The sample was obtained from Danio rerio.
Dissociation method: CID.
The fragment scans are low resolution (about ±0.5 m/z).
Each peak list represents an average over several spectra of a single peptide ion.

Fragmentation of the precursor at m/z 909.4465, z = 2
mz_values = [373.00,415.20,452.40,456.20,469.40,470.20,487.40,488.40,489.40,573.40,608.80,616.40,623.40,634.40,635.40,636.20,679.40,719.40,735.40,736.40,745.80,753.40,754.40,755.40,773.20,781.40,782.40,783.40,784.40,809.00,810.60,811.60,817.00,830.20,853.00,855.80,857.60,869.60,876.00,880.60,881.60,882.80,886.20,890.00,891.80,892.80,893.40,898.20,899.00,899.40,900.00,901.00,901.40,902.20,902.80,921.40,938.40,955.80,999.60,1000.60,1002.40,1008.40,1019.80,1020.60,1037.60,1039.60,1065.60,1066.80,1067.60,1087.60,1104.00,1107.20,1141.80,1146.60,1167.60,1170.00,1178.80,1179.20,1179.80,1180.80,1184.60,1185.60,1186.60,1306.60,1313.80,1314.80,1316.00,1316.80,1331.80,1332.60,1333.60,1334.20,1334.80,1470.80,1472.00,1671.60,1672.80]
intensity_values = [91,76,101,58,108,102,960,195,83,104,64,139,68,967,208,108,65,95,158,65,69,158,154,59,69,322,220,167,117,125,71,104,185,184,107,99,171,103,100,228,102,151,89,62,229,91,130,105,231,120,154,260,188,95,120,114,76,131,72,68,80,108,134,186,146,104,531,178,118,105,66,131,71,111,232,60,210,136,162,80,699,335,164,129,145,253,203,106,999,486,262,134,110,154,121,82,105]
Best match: GQYYQLGQVFFPQDK
ID confidence: 99%
Alternative assignments: none close
Chemical formula: C86H120N20O24 | Calculated mass: 1816.8784 Da | Intensity explained: 48% | Bond coverage: 9 of 14
Peak labels:
y4+: 487.40
y5+: 634.40
y6+: 781.40
y7+: 880.60
y9+: 1065.60
y10+: 1178.80
y11+: 1306.60
y13++: 817.00
b6+: 753.40
b7+: 810.60
b8+: 938.40
b9+: 1037.60
b10+: 1184.60
b11+: 1331.80
y4-H2O+: 469.40
y5-H2O+: 616.40
b5-NH3+: 623.40
b6-H2O+: 735.40
b9-NH3+: 1020.60
b10-NH3+: 1167.60
b11-H2O+: 1313.80
b11-NH3+: 1314.80
y4+ isotope: 488.40
y5+ isotope: 635.40
y7+ isotope: 881.60
b10+ isotope: 1185.60
b11-NH3+ isotope: 1316.00